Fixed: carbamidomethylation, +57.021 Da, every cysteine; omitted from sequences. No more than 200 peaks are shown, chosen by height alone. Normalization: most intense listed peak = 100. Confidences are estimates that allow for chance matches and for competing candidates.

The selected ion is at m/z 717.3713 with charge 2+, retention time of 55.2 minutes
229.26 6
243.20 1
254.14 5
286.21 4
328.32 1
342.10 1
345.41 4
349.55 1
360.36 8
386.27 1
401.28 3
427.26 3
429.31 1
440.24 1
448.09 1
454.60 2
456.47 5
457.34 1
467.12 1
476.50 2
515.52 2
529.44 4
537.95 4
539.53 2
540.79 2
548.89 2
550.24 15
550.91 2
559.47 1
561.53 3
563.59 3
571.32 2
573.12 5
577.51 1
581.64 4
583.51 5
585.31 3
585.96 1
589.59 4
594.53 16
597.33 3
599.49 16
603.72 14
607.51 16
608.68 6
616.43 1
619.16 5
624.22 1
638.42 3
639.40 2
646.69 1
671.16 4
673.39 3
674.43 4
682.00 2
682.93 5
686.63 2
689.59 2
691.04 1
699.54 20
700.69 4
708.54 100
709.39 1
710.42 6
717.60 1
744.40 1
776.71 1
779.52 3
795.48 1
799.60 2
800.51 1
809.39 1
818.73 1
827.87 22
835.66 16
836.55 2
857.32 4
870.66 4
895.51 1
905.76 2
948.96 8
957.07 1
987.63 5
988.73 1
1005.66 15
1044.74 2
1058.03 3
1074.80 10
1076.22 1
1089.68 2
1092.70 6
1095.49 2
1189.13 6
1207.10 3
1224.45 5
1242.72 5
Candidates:
  VEISGLDIGW(+3.99)GQR - 0.90
Elemental formula: C62H100N18O21
Calculated monoisotopic mass: 1432.7310 Da
Precursor mass error: -2.1 ppm
Intensity explained: 58%
Cleavages seen: 7 of 12
Residues whose order the peaks leave open: V1-E2, G5-L6, D7-I8, G11-R13
Labelled peaks:
229.26	b2
286.21	y2-NH3
360.36	y3
401.28	a4
550.24	y4
594.53	y11-H2O++
599.49	b6
603.72	y11++
607.51	y5
608.68	y5 isotope
708.54	precursor-H2O++
827.87	b8
835.66	y7
836.55	y7 isotope
987.63	y9-H2O
988.73	y9-H2O isotope
1005.66	y9
1074.80	b10
1092.70	y10
1242.72	b12-NH3

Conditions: Sample: Arabidopsis thaliana. Sample details: material: plasma membrane fraction, GFP-trap co-immunoprecipitate. Protease used: trypsin. The mass spectrometer used was LTQ Orbitrap Elite, with CID as the fragmentation method. Low-resolution MS/MS; allow 0.5 m/z on fragment masses.